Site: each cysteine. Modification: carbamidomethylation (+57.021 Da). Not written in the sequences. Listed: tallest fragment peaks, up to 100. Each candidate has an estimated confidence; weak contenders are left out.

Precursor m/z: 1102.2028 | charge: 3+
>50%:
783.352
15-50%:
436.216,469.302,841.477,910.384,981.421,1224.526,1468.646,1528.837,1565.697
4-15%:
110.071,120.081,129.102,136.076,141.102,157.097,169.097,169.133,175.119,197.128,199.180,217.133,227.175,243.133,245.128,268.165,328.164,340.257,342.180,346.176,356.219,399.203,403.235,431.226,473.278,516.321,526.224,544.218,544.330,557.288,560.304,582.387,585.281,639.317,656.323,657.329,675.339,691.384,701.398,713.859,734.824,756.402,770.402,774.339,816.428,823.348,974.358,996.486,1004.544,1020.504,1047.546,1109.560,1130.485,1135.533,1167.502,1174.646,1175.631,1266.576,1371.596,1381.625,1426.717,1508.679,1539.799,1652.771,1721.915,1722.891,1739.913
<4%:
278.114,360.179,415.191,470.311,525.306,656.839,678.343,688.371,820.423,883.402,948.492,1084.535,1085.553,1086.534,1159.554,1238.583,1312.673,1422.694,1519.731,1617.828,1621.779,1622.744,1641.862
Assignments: 110.071 immonium H, 120.081 immonium F, 136.076 immonium Y, 141.102 a2, 169.097 b2, 169.133 int PV-CO, 175.119 y1, 197.128 int PV, 199.180 int LL-CO, 227.175 int LL, 245.128 y2-NH3, 268.165 b3, 342.180 int PPF, 399.203 int PPFG, 403.235 a4, 431.226 b4, 436.216 y4, 473.278 int PVYL, 585.281 int PPFGW, 656.323 int PPFGWA, 656.839 b11++, 691.384 b6, 713.859 b12++, 734.824 y14++, 770.402 b13++, 774.339 y15-H2O++, 783.352 y15++, 820.423 b7, 823.348 y8, 883.402 y17++, 910.384 y9, 948.492 b8, 981.421 y10, 1047.546 b9, 1167.502 y11, 1224.526 y12, 1312.673 b11, 1371.596 y13, 1426.717 b12, 1468.646 y14, 1539.799 b13, 1565.697 y15, 1721.915 b15-H2O, 1722.891 b15-NH3, 1739.913 b15
Potential peptides:
* APVYLFEQVQHNLLSPPFGWASGSQDSSSR [almost certain]
Mods: none
Calculated monoisotopic mass: 3303.5949 Da
Mass error: -2.5 ppm
Intensity explained: 58%
Backbone bonds with an ion: 20 of 29
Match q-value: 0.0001
Protein: E3 ubiquitin-protein ligase UBR4 (Ubr4, A2AN08)
Neutral mass: 3303.587 Da
Order not fixed by the main ion series: A1-P2, L5-F6, Q10-H11, L14-S15, G23-D26

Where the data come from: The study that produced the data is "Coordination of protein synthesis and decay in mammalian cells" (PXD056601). The sample comes from Mus musculus. Proteins were proteolysed with trypsin. Fragment spectra were generated by HCD and measured on Orbitrap Exploris 480.